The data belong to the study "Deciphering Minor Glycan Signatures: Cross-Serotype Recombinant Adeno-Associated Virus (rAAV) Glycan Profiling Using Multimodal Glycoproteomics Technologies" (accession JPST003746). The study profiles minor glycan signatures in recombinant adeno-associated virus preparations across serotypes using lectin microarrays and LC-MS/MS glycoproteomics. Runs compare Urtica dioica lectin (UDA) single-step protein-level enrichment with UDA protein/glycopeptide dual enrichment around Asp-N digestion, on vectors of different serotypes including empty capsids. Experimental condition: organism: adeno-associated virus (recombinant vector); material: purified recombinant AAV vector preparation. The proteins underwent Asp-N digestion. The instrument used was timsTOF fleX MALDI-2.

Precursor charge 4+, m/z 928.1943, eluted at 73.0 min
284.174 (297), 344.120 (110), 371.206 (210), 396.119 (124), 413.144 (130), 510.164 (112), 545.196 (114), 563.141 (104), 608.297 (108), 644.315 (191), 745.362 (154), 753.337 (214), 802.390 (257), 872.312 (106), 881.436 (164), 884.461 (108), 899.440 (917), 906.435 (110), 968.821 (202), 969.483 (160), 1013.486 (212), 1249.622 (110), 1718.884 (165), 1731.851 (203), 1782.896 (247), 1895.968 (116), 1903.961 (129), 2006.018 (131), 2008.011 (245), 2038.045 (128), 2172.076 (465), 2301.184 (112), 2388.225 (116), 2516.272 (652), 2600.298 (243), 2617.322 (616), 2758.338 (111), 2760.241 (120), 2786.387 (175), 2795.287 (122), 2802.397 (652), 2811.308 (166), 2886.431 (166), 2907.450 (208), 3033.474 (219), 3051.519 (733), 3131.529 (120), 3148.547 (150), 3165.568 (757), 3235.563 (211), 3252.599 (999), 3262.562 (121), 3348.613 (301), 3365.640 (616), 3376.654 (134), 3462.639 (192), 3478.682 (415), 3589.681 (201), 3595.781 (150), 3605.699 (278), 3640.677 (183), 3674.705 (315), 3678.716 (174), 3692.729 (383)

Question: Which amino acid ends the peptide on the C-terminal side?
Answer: K, lysine.

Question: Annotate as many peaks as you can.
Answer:
mz,ion
284.174,y2 +HK
371.206,y3 +S
644.315,y6 +AMA
745.362,y7 +T
802.390,y8 +G
899.440,y9 +P
1013.486,y10 +N
1782.896,y17
1895.968,y18 +L
2301.184,y21 +KYN
2388.225,y22 +S
2516.272,y24 +GA
2617.322,y25 +T
968.821,y27^3+ +TW
3051.519,y28 +F
3165.568,y29 +N
3252.599,y30 +S
344.120,b3 +DNN
545.196,b5 +NS
2811.308,b25
881.436,y9-H2O
1249.622,y24-H2O^2+
2600.298,y25-NH3
2786.387,y26-NH3
2886.431,y27-H2O
3033.474,y28-H2O
3148.547,y29-NH3
3235.563,y30-NH3
3348.613,y31-H2O
3462.639,y32-H2O
1731.851,y32-H2O^2+

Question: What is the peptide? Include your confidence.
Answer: DNNNSNFTWTGASKYNLNGRESIINPGTAMASHK [99%]

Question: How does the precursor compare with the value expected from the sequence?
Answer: The computed m/z is 928.1908; the error is therefore +3.8 ppm.

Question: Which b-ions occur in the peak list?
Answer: b3, b5 and b25.